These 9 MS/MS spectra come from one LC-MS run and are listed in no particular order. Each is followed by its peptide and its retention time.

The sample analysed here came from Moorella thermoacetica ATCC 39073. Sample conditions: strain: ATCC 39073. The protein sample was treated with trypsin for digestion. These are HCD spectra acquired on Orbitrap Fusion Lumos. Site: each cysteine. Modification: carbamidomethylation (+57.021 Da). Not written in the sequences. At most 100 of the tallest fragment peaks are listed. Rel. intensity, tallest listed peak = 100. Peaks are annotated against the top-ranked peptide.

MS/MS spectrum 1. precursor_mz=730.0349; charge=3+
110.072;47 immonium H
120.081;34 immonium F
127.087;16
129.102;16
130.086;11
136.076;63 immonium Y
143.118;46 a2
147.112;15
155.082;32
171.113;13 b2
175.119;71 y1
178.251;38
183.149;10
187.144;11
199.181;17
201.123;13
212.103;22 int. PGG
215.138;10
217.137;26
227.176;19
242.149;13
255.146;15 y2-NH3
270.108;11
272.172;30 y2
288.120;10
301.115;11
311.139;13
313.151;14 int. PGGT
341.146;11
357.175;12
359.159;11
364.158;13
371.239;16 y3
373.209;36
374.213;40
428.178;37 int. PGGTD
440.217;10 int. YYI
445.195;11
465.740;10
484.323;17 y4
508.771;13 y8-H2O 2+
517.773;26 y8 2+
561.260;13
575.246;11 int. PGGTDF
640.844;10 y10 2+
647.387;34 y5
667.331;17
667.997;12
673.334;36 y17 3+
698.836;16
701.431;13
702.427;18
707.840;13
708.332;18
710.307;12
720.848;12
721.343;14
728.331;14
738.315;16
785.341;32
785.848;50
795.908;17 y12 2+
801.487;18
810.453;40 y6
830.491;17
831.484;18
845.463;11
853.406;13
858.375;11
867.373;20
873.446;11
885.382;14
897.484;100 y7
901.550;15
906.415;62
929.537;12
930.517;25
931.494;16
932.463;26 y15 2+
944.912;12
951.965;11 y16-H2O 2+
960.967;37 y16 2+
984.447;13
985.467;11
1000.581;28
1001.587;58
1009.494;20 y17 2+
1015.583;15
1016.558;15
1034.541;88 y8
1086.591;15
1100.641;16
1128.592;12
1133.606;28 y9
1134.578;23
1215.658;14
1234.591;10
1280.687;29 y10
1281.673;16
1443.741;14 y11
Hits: {"GIPGGTDFYFVHSYYIVPR": "confident, 99%"}
Likely interfering peptide: ESAAVAVESGLIVGR, 2+, precursor 729.40. Ions: b3 = 288.120, b4 = 359.159, y7 = 701.431, y9 = 929.537, y10 = 1000.581
Recorded at 93.4 min

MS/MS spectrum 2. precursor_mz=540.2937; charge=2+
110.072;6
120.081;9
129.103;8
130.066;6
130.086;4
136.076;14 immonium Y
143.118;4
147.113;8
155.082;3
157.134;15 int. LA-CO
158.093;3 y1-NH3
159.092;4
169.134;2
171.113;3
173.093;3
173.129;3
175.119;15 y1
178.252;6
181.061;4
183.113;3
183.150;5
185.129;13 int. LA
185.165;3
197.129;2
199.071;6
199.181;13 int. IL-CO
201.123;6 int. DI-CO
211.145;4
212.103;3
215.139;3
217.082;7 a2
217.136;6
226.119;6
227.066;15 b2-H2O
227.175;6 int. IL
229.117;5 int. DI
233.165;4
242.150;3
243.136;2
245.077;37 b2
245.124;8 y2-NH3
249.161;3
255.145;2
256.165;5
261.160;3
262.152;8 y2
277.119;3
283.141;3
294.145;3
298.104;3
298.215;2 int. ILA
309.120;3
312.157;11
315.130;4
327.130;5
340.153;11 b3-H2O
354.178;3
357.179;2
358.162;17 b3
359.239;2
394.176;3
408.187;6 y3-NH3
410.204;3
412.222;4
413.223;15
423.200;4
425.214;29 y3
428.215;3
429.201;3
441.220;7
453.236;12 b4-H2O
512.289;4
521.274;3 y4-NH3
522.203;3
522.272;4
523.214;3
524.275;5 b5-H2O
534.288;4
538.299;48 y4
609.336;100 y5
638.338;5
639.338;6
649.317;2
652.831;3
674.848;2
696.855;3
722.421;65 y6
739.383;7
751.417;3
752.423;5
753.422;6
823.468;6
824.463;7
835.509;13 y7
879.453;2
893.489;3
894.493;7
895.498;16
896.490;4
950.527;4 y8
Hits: {"EDILALYSR": "fairly confident, 90%"}
Recorded at 75.0 min

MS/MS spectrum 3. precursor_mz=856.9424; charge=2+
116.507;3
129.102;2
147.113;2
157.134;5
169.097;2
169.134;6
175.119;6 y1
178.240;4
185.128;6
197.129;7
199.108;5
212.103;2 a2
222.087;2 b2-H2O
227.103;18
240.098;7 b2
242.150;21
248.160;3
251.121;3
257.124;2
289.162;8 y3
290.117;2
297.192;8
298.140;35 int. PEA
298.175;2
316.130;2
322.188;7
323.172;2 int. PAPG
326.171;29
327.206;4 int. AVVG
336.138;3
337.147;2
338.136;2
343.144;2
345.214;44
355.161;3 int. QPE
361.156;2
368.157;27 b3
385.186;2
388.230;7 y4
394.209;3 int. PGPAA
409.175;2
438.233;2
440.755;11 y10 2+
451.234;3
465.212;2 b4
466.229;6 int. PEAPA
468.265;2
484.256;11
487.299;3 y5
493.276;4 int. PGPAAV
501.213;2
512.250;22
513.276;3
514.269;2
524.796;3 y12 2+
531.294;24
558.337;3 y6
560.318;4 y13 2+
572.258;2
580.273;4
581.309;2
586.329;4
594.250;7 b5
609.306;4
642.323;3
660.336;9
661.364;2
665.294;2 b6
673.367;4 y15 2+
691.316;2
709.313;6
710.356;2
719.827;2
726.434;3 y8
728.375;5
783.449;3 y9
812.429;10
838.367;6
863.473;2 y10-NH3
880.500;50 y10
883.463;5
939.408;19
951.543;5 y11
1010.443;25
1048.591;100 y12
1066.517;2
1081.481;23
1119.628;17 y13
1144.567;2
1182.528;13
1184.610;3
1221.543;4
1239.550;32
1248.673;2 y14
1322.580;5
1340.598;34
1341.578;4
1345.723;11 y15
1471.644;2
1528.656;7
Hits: {"[Gln->pyro-Glu]-QQQPEAPAPGPAAVVGGR": "confident, 99%"}
Likely interfering peptide: LAGMTGTAATEEEEFR, 2+, precursor 856.89. Ions: b2 = 185.128, b3 = 242.150, y2 = 322.188, y3 = 451.234, y4 = 580.273, y5 = 709.313, y7 = 939.408, y8 = 1010.443, y9 = 1081.481, y10 = 1182.528, y11 = 1239.550, y12 = 1340.598, y13 = 1471.644, y14 = 1528.656
Recorded at 57.4 min

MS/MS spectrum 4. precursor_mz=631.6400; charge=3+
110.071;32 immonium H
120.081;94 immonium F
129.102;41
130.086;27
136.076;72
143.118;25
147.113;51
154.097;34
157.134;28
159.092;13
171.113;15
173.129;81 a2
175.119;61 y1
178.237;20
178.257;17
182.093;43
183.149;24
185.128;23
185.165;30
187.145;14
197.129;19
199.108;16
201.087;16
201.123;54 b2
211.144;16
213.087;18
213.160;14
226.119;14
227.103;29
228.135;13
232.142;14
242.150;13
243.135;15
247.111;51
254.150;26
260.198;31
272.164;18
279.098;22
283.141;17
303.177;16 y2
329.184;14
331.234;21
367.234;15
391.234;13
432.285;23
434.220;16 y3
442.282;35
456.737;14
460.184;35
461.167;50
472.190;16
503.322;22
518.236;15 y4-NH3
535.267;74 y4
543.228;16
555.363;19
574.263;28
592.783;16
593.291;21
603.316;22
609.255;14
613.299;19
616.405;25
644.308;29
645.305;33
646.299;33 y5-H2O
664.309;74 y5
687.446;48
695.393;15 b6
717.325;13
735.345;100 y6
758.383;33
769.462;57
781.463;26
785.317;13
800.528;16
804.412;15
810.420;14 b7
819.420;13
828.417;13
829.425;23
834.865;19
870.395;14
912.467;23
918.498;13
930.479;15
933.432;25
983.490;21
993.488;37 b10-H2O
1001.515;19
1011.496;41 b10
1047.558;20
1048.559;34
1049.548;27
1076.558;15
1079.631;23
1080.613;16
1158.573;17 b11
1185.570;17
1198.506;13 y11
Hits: {"SLIMHLDGSGFAETMQR": "confident, 99%"}
Recorded at 76.8 min

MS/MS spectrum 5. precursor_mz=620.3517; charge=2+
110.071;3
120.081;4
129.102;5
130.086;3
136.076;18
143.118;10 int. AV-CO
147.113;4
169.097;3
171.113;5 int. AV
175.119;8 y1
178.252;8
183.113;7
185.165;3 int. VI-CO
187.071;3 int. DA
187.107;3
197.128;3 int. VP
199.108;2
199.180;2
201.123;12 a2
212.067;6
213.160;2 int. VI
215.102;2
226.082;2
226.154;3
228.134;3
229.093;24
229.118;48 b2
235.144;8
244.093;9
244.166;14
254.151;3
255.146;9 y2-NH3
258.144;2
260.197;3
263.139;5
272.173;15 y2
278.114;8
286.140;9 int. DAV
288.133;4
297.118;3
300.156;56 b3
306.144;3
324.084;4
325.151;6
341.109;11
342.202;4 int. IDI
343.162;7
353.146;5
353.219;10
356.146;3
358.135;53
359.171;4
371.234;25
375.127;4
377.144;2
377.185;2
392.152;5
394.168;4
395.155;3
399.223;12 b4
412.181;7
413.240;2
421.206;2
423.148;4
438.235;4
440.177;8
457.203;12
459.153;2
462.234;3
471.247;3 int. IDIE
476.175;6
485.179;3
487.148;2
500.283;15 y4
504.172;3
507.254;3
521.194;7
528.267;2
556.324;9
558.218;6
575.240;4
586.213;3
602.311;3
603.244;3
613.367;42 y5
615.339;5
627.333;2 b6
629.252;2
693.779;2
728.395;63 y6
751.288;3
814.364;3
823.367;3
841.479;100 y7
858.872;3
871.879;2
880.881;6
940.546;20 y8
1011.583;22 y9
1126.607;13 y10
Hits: {"LDAVIDIEVPR": "confident, 99%"}
Recorded at 79.4 min

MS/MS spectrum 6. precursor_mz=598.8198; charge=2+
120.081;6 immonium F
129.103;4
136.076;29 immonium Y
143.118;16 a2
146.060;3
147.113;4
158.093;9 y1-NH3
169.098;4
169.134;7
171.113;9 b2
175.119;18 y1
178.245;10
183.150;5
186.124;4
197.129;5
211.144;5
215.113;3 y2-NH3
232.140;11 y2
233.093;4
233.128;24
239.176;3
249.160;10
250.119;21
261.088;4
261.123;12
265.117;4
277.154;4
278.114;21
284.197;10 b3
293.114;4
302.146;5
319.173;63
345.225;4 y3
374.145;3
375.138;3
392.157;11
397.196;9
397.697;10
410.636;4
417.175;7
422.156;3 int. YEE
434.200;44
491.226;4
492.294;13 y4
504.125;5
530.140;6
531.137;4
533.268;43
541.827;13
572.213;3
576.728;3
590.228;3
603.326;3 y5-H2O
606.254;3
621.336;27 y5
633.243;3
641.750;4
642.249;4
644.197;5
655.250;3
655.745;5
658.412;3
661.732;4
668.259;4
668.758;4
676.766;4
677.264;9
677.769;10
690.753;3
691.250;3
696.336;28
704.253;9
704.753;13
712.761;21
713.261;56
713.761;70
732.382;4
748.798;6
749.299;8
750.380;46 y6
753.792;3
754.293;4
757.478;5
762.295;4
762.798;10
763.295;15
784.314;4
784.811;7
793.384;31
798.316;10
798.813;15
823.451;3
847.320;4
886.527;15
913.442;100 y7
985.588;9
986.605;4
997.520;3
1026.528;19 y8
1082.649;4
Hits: {"GLIYEEFIGR": "confident, 99%"}
Recorded at 88.3 min

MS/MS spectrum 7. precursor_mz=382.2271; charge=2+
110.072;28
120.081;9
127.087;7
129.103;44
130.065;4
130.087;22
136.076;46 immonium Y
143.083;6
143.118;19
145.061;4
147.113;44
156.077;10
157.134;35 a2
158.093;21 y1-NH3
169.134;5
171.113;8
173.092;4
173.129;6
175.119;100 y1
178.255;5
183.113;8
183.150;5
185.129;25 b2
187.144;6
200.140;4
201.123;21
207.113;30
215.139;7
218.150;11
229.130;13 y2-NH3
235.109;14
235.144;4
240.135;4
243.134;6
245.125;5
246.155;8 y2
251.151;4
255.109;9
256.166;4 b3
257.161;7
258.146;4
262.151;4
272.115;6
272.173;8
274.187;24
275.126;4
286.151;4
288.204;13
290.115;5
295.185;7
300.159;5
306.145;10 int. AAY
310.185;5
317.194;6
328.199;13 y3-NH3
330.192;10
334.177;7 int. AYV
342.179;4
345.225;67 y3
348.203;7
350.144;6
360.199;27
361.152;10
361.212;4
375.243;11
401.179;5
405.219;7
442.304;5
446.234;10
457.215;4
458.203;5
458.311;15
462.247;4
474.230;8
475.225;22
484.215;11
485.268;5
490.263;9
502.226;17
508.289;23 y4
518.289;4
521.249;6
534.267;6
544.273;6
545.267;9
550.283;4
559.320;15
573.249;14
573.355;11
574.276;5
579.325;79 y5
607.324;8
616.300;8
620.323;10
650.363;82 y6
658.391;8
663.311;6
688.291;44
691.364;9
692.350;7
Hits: {"IAAYVAR": "confident, 99%"}
Recorded at 18.3 min

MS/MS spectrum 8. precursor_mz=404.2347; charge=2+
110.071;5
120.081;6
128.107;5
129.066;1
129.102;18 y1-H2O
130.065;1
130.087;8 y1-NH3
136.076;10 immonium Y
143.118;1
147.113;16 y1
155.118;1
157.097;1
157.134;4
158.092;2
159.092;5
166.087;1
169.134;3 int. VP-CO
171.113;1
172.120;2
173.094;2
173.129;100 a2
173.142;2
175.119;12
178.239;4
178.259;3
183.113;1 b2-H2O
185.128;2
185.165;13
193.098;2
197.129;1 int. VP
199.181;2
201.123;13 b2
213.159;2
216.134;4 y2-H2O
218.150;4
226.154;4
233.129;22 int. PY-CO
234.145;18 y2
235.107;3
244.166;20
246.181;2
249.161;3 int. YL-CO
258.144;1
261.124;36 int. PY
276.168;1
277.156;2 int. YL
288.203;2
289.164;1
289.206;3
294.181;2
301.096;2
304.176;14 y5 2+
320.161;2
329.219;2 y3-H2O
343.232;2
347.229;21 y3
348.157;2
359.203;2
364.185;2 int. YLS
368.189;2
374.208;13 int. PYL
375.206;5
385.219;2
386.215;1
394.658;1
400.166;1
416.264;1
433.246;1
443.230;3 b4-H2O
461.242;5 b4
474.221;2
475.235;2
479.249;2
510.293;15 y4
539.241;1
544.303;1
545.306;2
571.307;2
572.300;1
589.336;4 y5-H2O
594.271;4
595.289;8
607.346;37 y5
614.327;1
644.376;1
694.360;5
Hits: {"TVPYLSK": "fairly confident, 95%"}
Likely interfering peptide: IVGYMPK, 2+, precursor 404.22. Ions: b2 = 213.159, y2 = 244.166, y3 = 375.206, b4 = 433.246, y5 = 595.289, y6 = 694.360
Recorded at 30.2 min

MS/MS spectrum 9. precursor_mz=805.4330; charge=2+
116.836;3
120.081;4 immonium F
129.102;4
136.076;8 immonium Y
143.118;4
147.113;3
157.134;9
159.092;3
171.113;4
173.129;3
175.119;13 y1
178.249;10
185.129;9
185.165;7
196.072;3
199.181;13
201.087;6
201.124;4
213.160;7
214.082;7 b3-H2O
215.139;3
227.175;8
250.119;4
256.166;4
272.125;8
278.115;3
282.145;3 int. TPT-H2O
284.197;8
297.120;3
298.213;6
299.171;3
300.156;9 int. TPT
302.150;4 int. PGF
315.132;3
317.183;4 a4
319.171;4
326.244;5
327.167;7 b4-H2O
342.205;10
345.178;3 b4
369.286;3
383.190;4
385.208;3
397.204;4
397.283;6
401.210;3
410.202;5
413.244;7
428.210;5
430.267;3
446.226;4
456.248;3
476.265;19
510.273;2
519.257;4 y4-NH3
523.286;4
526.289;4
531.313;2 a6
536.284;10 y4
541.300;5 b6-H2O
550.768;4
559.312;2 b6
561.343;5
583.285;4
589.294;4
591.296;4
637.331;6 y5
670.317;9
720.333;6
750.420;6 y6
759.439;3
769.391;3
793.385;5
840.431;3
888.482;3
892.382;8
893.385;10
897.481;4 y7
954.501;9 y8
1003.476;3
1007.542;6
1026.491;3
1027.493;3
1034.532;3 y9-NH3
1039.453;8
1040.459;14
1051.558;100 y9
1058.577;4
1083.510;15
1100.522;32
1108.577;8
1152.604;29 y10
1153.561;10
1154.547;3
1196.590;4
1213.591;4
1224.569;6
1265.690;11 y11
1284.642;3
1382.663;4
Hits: {"GSSLLTPGFLTPTYR": "confident, 99%"}
Likely interfering peptide: LIDALGGEAVSWSYK, 2+, precursor 804.92. Ions: y1 = 147.113, b2 = 227.175, b3 = 342.205, y4 = 583.285, y5 = 670.317, y6 = 769.391, y7 = 840.431, y9 = 1026.491, y10 = 1083.510, y11 = 1196.590, y13 = 1382.663
Recorded at 89.3 min